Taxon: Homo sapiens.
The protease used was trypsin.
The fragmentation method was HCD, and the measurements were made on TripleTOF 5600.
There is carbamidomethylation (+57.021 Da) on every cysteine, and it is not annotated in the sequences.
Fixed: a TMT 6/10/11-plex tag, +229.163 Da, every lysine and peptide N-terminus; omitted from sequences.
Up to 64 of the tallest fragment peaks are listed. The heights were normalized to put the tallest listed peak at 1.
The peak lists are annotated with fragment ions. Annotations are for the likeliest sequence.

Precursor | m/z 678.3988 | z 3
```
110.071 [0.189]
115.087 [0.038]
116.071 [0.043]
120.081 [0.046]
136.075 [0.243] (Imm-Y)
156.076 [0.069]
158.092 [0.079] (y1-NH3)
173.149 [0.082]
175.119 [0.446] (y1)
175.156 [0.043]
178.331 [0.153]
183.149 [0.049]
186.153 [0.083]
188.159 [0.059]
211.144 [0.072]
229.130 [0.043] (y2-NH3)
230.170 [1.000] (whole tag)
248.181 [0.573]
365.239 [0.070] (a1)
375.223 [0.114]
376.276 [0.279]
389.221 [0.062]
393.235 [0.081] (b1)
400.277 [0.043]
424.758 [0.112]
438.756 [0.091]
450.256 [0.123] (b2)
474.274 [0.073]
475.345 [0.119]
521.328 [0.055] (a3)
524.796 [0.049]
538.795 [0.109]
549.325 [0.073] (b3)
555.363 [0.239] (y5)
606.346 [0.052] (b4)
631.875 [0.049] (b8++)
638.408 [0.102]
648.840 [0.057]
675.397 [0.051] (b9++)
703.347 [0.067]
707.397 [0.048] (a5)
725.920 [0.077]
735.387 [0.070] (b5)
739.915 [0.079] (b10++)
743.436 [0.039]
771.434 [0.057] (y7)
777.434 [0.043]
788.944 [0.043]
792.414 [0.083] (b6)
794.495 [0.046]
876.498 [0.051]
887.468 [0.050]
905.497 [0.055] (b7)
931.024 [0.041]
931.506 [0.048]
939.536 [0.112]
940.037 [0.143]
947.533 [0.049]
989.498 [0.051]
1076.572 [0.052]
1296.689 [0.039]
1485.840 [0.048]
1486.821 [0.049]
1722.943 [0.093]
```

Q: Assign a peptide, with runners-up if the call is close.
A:
#1 YGVGEGLKSEPIVAR (0.99)

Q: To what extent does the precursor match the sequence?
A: Calculation gives m/z 678.3980, hence an error of +1.1 ppm.

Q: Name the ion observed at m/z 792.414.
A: Peak m/z 792.414 -> b6: the first 6 residues (YGVGEG), charge 1+.

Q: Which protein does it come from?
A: Titin (TTN, Q8WZ42), residues 21083 to 21097.